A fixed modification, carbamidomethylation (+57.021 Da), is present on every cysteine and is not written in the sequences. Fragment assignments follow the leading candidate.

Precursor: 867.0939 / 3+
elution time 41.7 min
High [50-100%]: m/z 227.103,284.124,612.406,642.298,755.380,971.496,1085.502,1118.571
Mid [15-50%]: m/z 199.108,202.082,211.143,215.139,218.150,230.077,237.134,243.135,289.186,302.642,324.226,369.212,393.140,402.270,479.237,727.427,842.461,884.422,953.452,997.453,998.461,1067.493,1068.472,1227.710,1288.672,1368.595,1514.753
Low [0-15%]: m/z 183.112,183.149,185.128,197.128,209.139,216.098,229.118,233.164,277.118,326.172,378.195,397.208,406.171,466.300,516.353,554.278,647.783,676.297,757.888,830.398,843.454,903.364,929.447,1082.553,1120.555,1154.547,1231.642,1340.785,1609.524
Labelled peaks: {"y2 +AK": 218.150, "y3 +A": 289.186, "y4 +L": 402.270, "y6 +PL": 612.406, "y7 +D": 727.427, "y8 +D": 842.461, "y9 +E": 971.496, "y10 +F": 1118.571, "y11 +L": 1231.642, "y12 +G": 1288.672, "y14 +PE": 1514.753, "y14++": 757.888, "b2 +HV": 237.134, "b4 +QN": 479.237, "b5 +Y": 642.298, "b6 +L": 755.380, "b6++": 378.195, "b7 +E": 884.422, "b9 +SN": 1085.502, "b8-H2O": 953.452, "b9-H2O": 1067.493, "b9-NH3": 1068.472, "b11-NH3++": 647.783, "b12-NH3++": 676.297, "a2": 209.139, "internal-PL-CO": 183.149, "internal-LA": 185.128, "internal-PE-CO": 199.108, "internal-SN": 202.082, "internal-PL": 211.143, "internal-LE-CO": 215.139, "internal-PE": 227.103, "internal-LE": 243.135, "internal-FE": 277.118, "internal-PEG": 284.124, "internal-PLL": 324.226, "internal-DPL": 326.172, "internal-PEGL": 397.208, "internal-QNY": 406.171, "internal-PLLAA": 466.300}
Sequence: HVQNYLESNPEGLFEDDPLLAAK (0.99)
Modified residues: none
Intensity explained: 75%
Bonds covered: 16 of 22
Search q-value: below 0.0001
Protein: Dihydrolipoamide acetyltransferase component of pyruvate dehydrogenase complex (A0A068Y5U3)
Order not fixed by the main ion series: H1-V2, Q3-N4, S8-N9, P10-E11, P18-L19, A22-K23

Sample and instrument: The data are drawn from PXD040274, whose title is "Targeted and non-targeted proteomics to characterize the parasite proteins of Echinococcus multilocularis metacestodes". The sample was taken from Echinococcus multilocularis. Sample details: material: metacestode vesicle tissue; method: nanoLC C18, Q Exactive, data-dependent label-free. The peptides result from digestion with trypsin. Which fragmentation method? HCD.